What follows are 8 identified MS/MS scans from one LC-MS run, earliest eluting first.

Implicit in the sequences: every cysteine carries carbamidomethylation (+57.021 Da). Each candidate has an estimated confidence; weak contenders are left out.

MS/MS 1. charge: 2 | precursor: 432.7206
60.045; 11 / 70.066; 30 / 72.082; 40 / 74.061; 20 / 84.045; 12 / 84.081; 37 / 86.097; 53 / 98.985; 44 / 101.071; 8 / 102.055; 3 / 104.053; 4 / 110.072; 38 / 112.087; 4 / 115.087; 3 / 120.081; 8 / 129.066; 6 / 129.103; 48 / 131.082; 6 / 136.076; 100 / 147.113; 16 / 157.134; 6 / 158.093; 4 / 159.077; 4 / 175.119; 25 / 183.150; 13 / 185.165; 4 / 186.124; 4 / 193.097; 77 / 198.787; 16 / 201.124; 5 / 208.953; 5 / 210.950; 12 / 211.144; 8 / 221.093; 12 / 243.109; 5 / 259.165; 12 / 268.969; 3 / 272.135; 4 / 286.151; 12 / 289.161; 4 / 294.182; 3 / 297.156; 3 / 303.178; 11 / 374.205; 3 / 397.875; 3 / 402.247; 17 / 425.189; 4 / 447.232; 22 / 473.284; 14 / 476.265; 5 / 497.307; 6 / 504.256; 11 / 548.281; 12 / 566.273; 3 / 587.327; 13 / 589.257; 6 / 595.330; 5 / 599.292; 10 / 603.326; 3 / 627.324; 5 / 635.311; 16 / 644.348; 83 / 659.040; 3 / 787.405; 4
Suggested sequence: GYGNAVQR
Est. probability: 0.99
Share of listed intensity explained: 45% | Source protein: Ribonuclease P protein component (rnpA, A0AAE6ITB4)
Peak annotations:
V immonium	72.082
Q-NH3 immonium	84.045
Q immonium	101.071
R-NH3 immonium	112.087
Y immonium	136.076
y1-NH3	158.093
y1	175.119
a2	193.097
b2	221.093
internal GNA	243.109
y2-NH3	286.151
y2	303.178
y3	402.247
y4	473.284
y5	587.327
y6-NH3	627.324
y6	644.348
Looks chimeric with: TGKPIYSTSANR (3+, m/z 432.23): b2 159.077, y2 289.161, y4 447.232, b5 497.307, y5 548.281, y6 635.311

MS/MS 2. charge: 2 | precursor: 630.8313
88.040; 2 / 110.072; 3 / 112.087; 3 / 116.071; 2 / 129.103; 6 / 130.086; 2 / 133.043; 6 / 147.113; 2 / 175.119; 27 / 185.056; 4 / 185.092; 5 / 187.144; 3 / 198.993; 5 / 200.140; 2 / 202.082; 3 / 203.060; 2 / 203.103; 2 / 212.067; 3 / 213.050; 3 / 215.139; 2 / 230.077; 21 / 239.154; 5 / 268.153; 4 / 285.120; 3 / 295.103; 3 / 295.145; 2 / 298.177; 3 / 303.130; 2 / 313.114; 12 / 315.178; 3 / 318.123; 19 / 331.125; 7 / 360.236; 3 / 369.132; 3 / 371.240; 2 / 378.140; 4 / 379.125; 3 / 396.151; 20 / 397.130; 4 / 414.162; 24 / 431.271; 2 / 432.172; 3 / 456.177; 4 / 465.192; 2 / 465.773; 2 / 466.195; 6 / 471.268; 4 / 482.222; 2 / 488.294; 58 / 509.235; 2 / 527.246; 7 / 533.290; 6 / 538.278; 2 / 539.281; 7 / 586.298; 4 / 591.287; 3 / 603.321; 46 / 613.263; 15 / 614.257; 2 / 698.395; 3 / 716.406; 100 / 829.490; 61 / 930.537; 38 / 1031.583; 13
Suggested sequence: DNTTIIDGAGKR
Est. probability: 0.99
Share of listed intensity explained: 74% | Source protein: Chaperonin GroEL (groL, A0A0B7GQ81)
Peak annotations:
a1	88.040
R-NH3 immonium	112.087
y1	175.119
internal TT-H2O	185.092
internal TI-CO	187.144
a2	202.082
internal TT	203.103
b2-H2O	212.067
b2-NH3	213.050
internal TI	215.139
b2	230.077
a3	303.130
b3-H2O	313.114
b3	331.125
y3	360.236
b4-H2O	414.162
y4	431.271
b4	432.172
y9^2+	465.773
y5-NH3	471.268
y5	488.294
b5-H2O	527.246
y6-NH3	586.298
y6	603.321
y7-H2O	698.395
y7	716.406
y8	829.490
y9	930.537
y10	1031.583

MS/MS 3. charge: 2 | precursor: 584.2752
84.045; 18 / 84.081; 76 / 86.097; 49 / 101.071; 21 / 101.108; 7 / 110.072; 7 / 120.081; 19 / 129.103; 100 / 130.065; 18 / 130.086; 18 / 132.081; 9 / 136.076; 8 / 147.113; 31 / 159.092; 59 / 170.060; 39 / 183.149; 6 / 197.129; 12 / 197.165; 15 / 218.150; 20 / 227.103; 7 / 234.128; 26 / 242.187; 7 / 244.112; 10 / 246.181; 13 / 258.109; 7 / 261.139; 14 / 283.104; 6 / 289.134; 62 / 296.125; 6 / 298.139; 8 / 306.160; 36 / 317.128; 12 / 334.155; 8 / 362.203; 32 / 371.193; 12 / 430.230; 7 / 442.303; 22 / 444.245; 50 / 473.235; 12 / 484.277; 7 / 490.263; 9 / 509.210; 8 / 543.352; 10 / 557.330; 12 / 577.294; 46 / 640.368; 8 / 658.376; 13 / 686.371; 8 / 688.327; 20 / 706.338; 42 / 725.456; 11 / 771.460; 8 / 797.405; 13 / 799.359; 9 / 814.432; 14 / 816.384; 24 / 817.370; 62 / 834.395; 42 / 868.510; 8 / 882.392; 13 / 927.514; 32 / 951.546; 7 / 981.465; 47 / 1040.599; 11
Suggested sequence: WFQESQGGTK
Est. probability: 0.99
Share of listed intensity explained: 53% | Source protein: Methyl-accepting chemotaxis protein signaling domain protein (TPHV1_310009, A0A0B7GZG1)
Peak annotations:
E-H2O immonium	84.045
K-NH3 immonium	84.081
Q immonium	101.071
K immonium	101.108
F immonium	120.081
y1-H2O	129.103
y1-NH3	130.086
y1	147.113
W immonium	159.092
a2	306.160
b2	334.155
y4	362.203
y5-NH3	473.235
y5	490.263
y6	577.294
y7-H2O	688.327
y7	706.338
y8-H2O	816.384
y8-NH3	817.370
y8	834.395
y9	981.465
Looks chimeric with: KIIQELPEAK (2+, m/z 584.85): y2 218.150, b2 242.187, y4 444.245, y5 557.330, y6 686.371, b6 725.456, y7 814.432, y8 927.514, b8 951.546, y9 1040.599

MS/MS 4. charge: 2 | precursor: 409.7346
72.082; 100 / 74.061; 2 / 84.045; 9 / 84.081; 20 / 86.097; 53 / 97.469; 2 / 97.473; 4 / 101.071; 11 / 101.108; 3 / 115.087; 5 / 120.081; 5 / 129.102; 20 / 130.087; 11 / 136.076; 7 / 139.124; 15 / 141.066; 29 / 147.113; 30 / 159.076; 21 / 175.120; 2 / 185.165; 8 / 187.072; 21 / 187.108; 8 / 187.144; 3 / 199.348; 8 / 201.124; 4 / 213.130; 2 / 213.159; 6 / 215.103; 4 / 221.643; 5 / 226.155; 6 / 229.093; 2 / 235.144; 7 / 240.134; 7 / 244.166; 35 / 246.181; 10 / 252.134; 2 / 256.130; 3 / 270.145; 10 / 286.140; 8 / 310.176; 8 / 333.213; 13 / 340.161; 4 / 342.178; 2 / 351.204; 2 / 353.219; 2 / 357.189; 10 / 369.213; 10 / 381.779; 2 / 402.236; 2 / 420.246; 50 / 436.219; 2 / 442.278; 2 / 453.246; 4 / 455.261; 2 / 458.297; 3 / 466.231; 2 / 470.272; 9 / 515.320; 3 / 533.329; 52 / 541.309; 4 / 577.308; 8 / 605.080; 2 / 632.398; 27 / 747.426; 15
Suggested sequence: ADVLSSVK
Est. probability: 0.99
Share of listed intensity explained: 66% | Source protein: Protein translocase subunit SecE (secE, A0A0B7GZL3)
Peak annotations:
V immonium	72.082
K-NH3 immonium	84.081
L/I immonium	86.097
K immonium	101.108
y1-H2O	129.102
y1-NH3	130.087
y1	147.113
a2	159.076
internal VL-CO	185.165
b2	187.072
internal SV	187.108
internal LS	201.124
internal VL	213.159
internal DV	215.103
y2	246.181
b3	286.140
y3	333.213
y4-H2O	402.236
y4	420.246
y5-H2O	515.320
y5	533.329
y6	632.398
y7	747.426
Looks chimeric with: KNNIAQVTIPK (3+, m/z 409.25): y2 244.166, b3 357.189, y4 458.297, b4 470.272, b5 541.309

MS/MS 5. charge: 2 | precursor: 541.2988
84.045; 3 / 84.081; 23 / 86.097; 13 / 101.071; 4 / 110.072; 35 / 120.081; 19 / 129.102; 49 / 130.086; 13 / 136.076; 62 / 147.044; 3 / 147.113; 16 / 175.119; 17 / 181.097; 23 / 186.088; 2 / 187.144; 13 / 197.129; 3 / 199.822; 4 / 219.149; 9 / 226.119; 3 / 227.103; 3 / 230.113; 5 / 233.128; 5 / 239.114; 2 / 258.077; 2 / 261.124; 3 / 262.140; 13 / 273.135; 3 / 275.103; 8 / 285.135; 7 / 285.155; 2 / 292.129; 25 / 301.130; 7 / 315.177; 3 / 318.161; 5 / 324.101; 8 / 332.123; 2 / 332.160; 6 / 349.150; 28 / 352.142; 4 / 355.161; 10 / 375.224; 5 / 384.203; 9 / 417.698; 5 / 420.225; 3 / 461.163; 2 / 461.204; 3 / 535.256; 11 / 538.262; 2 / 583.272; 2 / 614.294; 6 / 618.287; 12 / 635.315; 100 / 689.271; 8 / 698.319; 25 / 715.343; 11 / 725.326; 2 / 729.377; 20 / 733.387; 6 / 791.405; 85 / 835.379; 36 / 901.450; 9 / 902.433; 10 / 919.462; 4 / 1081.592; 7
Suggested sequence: [Gln->pyro-Glu]-QLKPEQIDK
Est. probability: 0.90
Share of listed intensity explained: 20% | Source protein: Flagellar motor switch protein FliG (FUT82_13045, A0A0B7GRG0)
Peak annotations:
a1	84.045
K-NH3 immonium	84.081
L/I immonium	86.097
Q immonium	101.071
y1-H2O	129.102
y1-NH3	130.086
y1	147.113
a2	197.129
y2	262.140
y3	375.224
y6	729.377
precursor	1081.592
Looks chimeric with: YQGVPYAER (2+, m/z 541.77): y1 175.119, b2 292.129, b3 349.150, y4 538.262, y5 635.315, y7 791.405, y8 919.462

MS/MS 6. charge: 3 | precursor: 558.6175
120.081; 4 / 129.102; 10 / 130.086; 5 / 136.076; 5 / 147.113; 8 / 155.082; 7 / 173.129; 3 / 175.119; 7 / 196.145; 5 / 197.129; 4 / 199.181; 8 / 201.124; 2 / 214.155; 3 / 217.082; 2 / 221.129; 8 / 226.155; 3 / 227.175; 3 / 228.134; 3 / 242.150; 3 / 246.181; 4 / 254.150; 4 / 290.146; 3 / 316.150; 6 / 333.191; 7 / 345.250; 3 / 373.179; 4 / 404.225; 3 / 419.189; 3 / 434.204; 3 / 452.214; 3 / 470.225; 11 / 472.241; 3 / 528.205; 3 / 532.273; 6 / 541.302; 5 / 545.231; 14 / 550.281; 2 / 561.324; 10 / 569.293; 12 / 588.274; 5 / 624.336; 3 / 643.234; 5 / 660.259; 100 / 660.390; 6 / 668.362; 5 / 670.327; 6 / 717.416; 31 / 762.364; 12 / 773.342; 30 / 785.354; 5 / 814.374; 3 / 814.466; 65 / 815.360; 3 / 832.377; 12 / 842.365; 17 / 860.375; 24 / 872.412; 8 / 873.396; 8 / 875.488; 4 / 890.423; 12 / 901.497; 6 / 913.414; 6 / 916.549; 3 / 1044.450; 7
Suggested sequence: RSEGDDLSPGVSEVVK
Est. probability: 0.99
Share of listed intensity explained: 69% | Source protein: DNA-directed RNA polymerase subunit beta (rpoB, A0A0B7GX19)
Peak annotations:
y1-H2O	129.102
y1-NH3	130.086
y1	147.113
internal PG	155.082
y3^2+	173.129
internal LS	201.124
internal SE	217.082
y2	246.181
internal PGV	254.150
internal DLS	316.150
y3	345.250
b3	373.179
internal PGVSE	470.225
b5-NH3	528.205
b5	545.231
y5	561.324
internal PGVSEV	569.293
b6-NH3	643.234
b6	660.259
y6	660.390
y7	717.416
b7	773.342
y8	814.466
a8	832.377
b8-H2O	842.365
b8	860.375
y9	901.497
Looks chimeric with: QIINYMQDHEAASR (3+, m/z 559.27): y1 175.119, b2 242.150, y3 333.191, y4 404.225, y6 670.327, y7 785.354, y8 913.414, y9 1044.450

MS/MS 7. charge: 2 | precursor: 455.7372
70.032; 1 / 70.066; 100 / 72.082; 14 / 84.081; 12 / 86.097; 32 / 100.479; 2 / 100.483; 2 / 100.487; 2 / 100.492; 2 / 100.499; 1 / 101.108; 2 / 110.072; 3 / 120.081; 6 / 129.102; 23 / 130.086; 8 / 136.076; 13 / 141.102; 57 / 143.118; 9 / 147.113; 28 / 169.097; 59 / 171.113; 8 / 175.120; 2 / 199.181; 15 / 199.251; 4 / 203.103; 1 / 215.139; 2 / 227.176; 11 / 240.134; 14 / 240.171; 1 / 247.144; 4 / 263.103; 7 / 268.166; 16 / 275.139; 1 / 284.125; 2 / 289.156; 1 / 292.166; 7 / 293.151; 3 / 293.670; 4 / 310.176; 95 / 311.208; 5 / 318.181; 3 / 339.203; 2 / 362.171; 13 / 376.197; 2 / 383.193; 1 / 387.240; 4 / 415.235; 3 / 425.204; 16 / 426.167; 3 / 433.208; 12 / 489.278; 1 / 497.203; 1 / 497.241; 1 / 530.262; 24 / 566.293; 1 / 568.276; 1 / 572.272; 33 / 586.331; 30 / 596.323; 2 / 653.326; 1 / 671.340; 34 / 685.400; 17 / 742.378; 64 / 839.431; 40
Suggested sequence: APAVFDYK
Est. probability: 0.99
Share of listed intensity explained: 83%
Peak annotations:
P immonium	70.066
V immonium	72.082
K-NH3 immonium	84.081
K immonium	101.108
F immonium	120.081
y1-H2O	129.102
y1-NH3	130.086
Y immonium	136.076
a2	141.102
internal AV-CO	143.118
y1	147.113
b2	169.097
internal AV	171.113
b3	240.134
internal VF	247.144
internal FD	263.103
internal PAV	268.166
y2-H2O	292.166
y2-NH3	293.151
y2	310.176
a4	311.208
internal AVF	318.181
b4	339.203
internal VFD	362.171
internal PAVF	415.235
y3	425.204
internal FDY	426.167
internal AVFD	433.208
internal PAVFD	530.262
y4	572.272
y5-H2O	653.326
y5	671.340
y6	742.378
y7	839.431

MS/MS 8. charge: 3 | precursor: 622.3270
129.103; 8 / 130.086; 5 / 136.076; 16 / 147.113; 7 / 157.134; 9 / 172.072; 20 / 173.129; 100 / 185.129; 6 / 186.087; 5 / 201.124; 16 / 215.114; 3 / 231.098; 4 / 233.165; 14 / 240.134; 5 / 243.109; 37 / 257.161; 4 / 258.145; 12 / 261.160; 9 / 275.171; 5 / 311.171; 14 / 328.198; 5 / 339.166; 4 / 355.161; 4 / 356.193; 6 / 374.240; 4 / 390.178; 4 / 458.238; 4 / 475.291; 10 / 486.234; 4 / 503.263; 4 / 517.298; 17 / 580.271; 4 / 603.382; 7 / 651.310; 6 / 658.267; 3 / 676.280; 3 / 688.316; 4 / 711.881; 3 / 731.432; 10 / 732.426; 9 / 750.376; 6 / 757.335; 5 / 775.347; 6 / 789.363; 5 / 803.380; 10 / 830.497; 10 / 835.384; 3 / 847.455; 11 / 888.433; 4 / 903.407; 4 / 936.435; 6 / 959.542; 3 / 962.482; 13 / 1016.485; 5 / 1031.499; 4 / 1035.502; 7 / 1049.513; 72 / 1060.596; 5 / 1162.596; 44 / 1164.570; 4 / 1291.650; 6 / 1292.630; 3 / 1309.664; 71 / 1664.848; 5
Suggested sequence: SIGNAIFLSDDEKTVQK
Est. probability: 0.99
Share of listed intensity explained: 73% | Source protein: Tryptophan--tRNA ligase (trpS, A0A0B7GX31)
Peak annotations:
y1-H2O	129.103
y1-NH3	130.086
y1	147.113
internal AI-CO	157.134
internal GN	172.072
a2	173.129
internal AI	185.129
internal NA	186.087
b2	201.124
internal IF-CO	233.165
b3-H2O	240.134
internal GNA	243.109
y2-H2O	257.161
b3	258.145
internal IF	261.160
y2	275.171
b4-NH3	355.161
internal IGNA	356.193
y3	374.240
y4	475.291
y5	603.382
y12^2+	711.881
y6	732.426
y7	847.455
y8	962.482
y9-H2O	1031.499
y9	1049.513
y10	1162.596
y11-H2O	1291.650
y11-NH3	1292.630
y11	1309.664
y15	1664.848

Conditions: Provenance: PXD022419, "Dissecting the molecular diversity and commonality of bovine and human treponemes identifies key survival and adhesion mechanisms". The sample: organism: Treponema phagedenis; material: cell pellet. Cleaved with trypsin. The data come from Q Exactive.